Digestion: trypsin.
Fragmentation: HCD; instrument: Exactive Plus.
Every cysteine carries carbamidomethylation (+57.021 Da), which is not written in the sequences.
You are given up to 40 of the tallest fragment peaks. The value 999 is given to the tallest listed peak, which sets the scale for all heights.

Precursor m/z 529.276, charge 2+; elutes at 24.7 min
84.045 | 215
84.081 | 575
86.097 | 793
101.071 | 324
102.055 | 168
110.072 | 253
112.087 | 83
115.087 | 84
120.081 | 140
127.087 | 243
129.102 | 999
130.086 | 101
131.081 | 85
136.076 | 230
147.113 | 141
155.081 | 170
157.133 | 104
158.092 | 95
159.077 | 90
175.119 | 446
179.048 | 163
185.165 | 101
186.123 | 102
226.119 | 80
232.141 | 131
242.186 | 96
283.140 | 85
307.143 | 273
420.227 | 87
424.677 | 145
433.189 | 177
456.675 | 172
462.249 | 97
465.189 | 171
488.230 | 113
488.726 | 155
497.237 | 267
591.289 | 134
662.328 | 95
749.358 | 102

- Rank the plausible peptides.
  GPQAANVIKC
Assignment confidence: secure

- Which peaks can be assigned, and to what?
  84.05 [imm(Q-17)], 84.08 [imm(K-17)], 86.10 [imm(L/I)], 101.07 [imm(Q)], 127.09 [a2], 155.08 [b2], 179.05 [y1], 283.14 [b3], 307.14 [y2], 420.23 [y3]

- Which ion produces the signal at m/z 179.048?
  The signal at m/z 179.048 is annotated y1: the last residue (C), charge 1+.

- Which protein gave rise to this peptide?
  Cold-shock DNA-binding protein family (Moth_0226, Q2RLX8), residues 56 to 65.

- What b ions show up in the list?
  b2 and b3.